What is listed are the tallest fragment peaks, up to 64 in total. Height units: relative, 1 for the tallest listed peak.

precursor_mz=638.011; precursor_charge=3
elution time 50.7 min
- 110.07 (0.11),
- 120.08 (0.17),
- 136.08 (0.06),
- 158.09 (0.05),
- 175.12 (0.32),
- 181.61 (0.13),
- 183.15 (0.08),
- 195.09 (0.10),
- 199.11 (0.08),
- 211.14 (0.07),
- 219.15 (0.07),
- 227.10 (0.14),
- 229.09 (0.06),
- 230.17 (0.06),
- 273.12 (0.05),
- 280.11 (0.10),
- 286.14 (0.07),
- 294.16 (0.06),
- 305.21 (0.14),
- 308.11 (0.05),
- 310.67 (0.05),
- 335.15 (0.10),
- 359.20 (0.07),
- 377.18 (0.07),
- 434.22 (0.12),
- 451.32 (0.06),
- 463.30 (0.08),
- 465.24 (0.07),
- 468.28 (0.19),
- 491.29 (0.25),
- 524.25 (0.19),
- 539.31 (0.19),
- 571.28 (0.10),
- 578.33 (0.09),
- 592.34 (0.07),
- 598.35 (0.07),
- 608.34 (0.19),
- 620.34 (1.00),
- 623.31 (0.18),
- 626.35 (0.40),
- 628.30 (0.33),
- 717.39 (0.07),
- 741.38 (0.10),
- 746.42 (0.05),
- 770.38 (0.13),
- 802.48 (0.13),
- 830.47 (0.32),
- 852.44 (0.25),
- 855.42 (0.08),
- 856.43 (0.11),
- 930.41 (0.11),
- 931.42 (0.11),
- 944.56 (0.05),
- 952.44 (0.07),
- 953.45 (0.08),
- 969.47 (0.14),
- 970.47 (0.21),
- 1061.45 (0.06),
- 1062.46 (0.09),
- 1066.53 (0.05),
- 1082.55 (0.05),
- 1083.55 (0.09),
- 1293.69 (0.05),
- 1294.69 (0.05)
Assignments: 110.07 immonium H; 158.09 y1-NH3; 175.12 y1; 183.15 PL-CO internal; 195.09 GH internal; 199.11 EP-CO internal; 211.14 PL internal; 227.10 EP internal; 229.09 NN internal; 286.14 y4²⁺; 294.16 GHV internal; 305.21 intact tag; 335.15 y2; 434.22 y3; 463.30 a1; 491.29 b1; 571.28 y4; 592.34 a2; 620.34 b2; 628.30 y5; 717.39 b3; 741.38 y6; 802.48 a4; 830.47 b4; 855.42 y7; 952.44 y8-NH3; 953.45 y8-NH3 13C; 969.47 y8; 1082.55 y9
Suggested sequence: [+304.2071]-WEPLLNNLGHVC[+57.0215]R
Probability correct: 0.99
Modified residues: a TMTpro tag on the N-terminus and carbamidomethylation on C12 | Calculated mass: 1911.0110 Da | Matched intensity: 53% | Cleavages seen: 12 of 12 | Protein: Cell division cycle protein 16 homolog (CDC16, Q13042) | Protein's organism: Homo sapiens | Measured neutral mass: 1911.011 Da
Probable second peptide in the scan: [+304.2071]-YASPEMC[+57.0215]FVFSDR/3 at m/z 638.30, with 377.18 y3; 524.25 y4; 539.31 b2; 623.31 y5; 626.35 b3; 770.38 y6; 852.44 b5; 930.41 y7; 1061.45 y8

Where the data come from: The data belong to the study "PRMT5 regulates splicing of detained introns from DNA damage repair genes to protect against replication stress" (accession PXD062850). organism=Homo sapiens. Sample details: material: Merkel cell carcinoma cells. Protease for the digest: trypsin. Fragmentation: HCD; instrument: Orbitrap Eclipse.